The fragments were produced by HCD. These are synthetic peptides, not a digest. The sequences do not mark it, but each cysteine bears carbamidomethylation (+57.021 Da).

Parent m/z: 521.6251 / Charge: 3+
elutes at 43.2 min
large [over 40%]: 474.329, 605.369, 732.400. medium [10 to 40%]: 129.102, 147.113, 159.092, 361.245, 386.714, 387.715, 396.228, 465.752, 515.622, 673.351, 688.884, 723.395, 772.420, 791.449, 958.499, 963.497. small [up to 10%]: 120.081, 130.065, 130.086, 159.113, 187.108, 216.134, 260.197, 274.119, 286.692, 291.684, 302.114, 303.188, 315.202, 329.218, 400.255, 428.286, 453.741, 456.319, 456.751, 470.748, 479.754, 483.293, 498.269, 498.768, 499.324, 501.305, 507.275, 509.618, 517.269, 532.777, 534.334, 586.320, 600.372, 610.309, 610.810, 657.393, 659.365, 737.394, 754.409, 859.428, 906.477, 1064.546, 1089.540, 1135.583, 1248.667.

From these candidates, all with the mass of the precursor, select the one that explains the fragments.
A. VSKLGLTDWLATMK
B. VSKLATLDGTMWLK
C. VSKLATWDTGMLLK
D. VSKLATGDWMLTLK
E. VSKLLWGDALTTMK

The answer is D.

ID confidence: secure
Labelled peaks: 129.102: y1-H2O+, 130.086: y1-NH3+, 147.113: y1+, 159.092: immonium W, 159.113: a2+, 187.108: b2+, 216.134: SK internal, 260.197: y2+, 274.119: DW-CO internal, 291.684: b6-H2O++, 302.114: DW internal, 303.188: y5++, 315.202: b3+, 329.218: SKL internal, 361.245: y3+, 386.714: b8++, 387.715: y6-NH3++, 396.228: y6++, 400.255: SKLA internal, 428.286: b4+, 453.741: y7++, 456.319: y4-H2O+, 470.748: b9-H2O++, 474.329: y4+, 479.754: b9++, 499.324: b5+, 515.622: precursor-H2O+++, 532.777: y9++, 600.372: b6+, 605.369: y5+, 657.393: b7+, 688.884: y12++, 723.395: y13-H2O++, 732.400: y13++, 754.409: b8-H2O+, 772.420: b8+, 791.449: y6+, 906.477: y7+, 958.499: b9+, 963.497: y8+, 1064.546: y9+, 1089.540: b10+, 1135.583: y10+, 1248.667: y11+